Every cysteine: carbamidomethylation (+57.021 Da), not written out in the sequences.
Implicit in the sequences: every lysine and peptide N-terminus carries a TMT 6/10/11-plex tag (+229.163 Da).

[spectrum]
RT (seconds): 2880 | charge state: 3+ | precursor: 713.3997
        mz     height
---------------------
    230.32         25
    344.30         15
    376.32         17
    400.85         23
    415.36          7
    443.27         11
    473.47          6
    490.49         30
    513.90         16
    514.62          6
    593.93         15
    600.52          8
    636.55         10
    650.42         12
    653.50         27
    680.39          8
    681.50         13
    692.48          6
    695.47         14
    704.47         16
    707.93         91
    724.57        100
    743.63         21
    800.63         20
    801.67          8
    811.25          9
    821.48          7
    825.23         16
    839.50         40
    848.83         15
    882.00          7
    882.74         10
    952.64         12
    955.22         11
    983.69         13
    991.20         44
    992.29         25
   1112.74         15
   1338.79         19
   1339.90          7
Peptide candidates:
#1 NVKPECLDAYNK: 99%
Molecular formula: C86[13C]12H159N20[15N]3O27S; Monoisotopic mass: 2137.1810 Da; Explained intensity: 62%; Cleavages seen: 10 of 11; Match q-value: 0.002; Protein match: Protein NipSnap homolog 2 (Nipsnap2, O55126); Protein's organism: Mus musculus; Residues the ladder does not order: P4-E5
Interpreted peaks:
724.57,y4
839.50,y5
490.49,y2
653.50,y3
400.85,b3(2+)
743.63,b9(2+)
800.63,b3
1338.79,y9
376.32,y1
825.23,b10(2+)
513.90,b5(2+)
593.93,b6(2+)
848.83,y10(2+)
344.30,b1
1112.74,y7
952.64,y6
650.42,b7(2+)
443.27,b2
636.55,y3-NH3
801.67,b3 M+1
821.48,y5-H2O
1339.90,y9 M+1
415.36,a2
882.00,b11(2+)
473.47,y2-NH3

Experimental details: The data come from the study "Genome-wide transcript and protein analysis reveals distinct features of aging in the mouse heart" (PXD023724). organism=Mus musculus. Enzyme: trypsin. Run on Orbitrap Fusion, fragmented with CID. The fragment scans are low resolution (about ±0.5 m/z).